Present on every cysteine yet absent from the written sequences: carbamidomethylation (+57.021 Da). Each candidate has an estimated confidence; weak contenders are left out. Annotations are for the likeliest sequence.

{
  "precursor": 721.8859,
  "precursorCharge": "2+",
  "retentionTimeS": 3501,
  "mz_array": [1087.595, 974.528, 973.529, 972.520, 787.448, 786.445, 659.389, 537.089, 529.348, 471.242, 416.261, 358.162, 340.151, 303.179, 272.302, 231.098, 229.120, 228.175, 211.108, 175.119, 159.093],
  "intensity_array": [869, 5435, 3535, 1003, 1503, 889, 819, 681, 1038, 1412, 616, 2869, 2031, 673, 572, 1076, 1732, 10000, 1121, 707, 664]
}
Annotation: 159.093 -> imm W, 175.119 -> y1, 211.108 -> b2-H2O, 229.120 -> b2, 303.179 -> y2, 340.151 -> b3-H2O, 358.162 -> b3, 416.261 -> y3, 471.242 -> b4, 529.348 -> y4, 786.445 -> y6, 972.520 -> y7
Candidate: [Formyl]-VTEIWQELLQR, 85%
Monoisotopic mass: 1441.7565 Da; Precursor mass error: +0.5 ppm; Intensity explained: 38%; Cleavages seen: 8 of 10; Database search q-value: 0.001; Protein: Superoxide dismutase [Cu-Zn] (SOD3, A0A9L0SUY6); Protein positions: 94-104; Measured neutral mass: 1441.757 Da; Order not fixed by the main ion series: V1-T2, Q6-E7

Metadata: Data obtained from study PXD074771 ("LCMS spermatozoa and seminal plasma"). The sample was sourced from Equus caballus. Recorded for this sample: material: seminal plasma. For digestion, trypsin was used. Acquired on Q Exactive HF with HCD.